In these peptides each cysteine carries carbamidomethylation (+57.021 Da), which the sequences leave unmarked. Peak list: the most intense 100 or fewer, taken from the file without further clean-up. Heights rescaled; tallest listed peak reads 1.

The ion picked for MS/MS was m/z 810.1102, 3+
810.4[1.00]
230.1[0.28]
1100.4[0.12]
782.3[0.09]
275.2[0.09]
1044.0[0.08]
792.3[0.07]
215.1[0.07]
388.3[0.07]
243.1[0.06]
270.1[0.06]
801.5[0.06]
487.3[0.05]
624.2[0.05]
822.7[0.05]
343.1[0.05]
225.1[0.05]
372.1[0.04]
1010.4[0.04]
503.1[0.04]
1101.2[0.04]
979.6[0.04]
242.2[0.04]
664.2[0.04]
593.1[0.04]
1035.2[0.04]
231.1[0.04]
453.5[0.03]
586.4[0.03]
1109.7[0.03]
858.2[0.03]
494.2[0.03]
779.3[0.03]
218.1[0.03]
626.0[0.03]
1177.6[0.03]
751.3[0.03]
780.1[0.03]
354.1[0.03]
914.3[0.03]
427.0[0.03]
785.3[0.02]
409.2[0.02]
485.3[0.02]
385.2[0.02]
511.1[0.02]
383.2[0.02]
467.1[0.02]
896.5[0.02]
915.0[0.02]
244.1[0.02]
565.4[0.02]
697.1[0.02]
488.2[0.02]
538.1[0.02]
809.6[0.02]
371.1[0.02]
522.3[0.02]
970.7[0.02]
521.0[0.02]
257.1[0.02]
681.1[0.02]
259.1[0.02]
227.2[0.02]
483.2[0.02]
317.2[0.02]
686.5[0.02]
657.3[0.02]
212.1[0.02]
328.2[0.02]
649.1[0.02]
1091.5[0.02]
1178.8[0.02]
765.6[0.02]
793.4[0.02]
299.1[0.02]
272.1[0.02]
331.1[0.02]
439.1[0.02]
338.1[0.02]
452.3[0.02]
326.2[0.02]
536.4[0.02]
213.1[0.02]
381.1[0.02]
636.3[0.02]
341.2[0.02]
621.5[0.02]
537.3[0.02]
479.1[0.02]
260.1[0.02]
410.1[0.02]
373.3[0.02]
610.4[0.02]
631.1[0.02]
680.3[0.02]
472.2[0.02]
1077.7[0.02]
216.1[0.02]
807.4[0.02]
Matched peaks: 230.1 -> b2; 1100.4 -> y19++; 275.2 -> y2; 1044.0 -> y18++; 388.3 -> y3; 487.3 -> y4; 343.1 -> b3; 586.4 -> y5; 858.2 -> y15++; 1177.6 -> y10; 785.3 -> b7; 657.3 -> y6; 212.1 -> b2-H2O; 1178.8 -> y10 13C; 326.2 -> b3-NH3; 472.2 -> b4; 1077.7 -> b19++
Best candidate: TQLEELASHLETYQQAVVLKK, almost certain, 99%
Mass error: +3.2 ppm; Explained intensity: 22%; Bonds covered: 11 of 20; Species: Bacillus subtilis; Neutral mass: 2427.309 Da

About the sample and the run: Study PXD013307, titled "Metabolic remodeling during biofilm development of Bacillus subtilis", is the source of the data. This one is from Bacillus subtilis subsp. subtilis NCIB 3610 = ATCC 6051 = DSM 10. Conditions of this sample: strain: NCIB 3610; material: pellicle biofilm cells; time: 28 h. Protease for the digest: trypsin. Fragmentation was done with HCD. Expect fragment mass errors of up to 0.5 m/z.